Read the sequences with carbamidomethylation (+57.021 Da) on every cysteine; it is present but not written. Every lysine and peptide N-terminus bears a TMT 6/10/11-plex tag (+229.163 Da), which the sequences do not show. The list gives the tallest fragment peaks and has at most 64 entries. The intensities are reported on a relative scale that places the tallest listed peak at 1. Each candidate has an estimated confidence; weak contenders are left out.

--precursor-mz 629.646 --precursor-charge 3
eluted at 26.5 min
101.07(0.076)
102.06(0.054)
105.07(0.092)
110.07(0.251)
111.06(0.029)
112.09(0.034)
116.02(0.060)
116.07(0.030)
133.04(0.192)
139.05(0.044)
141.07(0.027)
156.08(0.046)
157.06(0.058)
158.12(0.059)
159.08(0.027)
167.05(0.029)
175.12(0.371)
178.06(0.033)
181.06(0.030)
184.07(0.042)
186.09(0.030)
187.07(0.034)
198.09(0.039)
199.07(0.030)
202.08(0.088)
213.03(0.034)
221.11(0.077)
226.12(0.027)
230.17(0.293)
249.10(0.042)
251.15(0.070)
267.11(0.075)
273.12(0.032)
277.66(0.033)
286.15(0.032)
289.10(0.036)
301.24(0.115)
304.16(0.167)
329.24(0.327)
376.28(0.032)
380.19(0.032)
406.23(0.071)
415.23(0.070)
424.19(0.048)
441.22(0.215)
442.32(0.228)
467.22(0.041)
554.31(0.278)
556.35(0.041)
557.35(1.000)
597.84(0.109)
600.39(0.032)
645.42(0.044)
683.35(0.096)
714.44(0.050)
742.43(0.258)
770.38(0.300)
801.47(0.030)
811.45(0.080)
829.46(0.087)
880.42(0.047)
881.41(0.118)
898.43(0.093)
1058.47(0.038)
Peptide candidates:
  VLDANSCQSELHER [high, 99%]
Calculated monoisotopic mass: 1885.9155 Da
Bond coverage: 12 of 13
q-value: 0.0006
Organism: Mus musculus
Measured neutral mass: 1885.916 Da
What each peak is:
| m/z | ion |
|---|---|
| 175.12 | y1 |
| 304.16 | y2 |
| 441.22 | y3 |
| 221.11 | y3++ |
| 554.31 | y4 |
| 277.66 | y4++ |
| 683.35 | y5 |
| 770.38 | y6 |
| 898.43 | y7 |
| 1058.47 | y8 |
| 329.24 | b1 |
| 442.32 | b2 |
| 557.35 | b3 |
| 742.43 | b5 |
| 829.46 | b6 |
| 286.15 | y2-H2O |
| 424.19 | y3-NH3 |
| 880.42 | y7-H2O |
| 881.41 | y7-NH3 |
| 811.45 | b6-H2O |
| 301.24 | a1 |
| 714.44 | a5 |
| 801.47 | a6 |
| 159.08 | int(DA-CO) |
| 184.07 | int(NS-H2O) |
| 186.09 | int(AN) |
| 187.07 | int(DA) |
| 202.08 | int(NS) |
| 249.10 | int(HE-H2O) |
| 251.15 | int(LH) |
| 267.11 | int(HE) |
| 273.12 | int(ANS) |
| 289.10 | int(CQ) |
| 380.19 | int(ELH) |
| 467.22 | int(SELH) |
| 101.07 | imm(Q) |
| 102.06 | imm(E) |
| 110.07 | imm(H) |
| 112.09 | imm(R-NH3) |
| 133.04 | imm(C(cam)) |
| 230.17 | whole tag |

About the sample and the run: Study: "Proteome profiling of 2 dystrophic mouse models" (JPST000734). The specimen is from Mus musculus. Sample conditions: strain: C57BL/6 background; material: tibialis anterior muscle; health: mixed: healthy and Duchenne muscular dystrophy models; time: 80 weeks of age; multiplexed genotypes: wild type, mdx, mdx52 (3 mice each); fraction: IEF fraction 56. The peptides result from digestion with trypsin. Acquisition details: instrument Q Exactive, fragmentation HCD.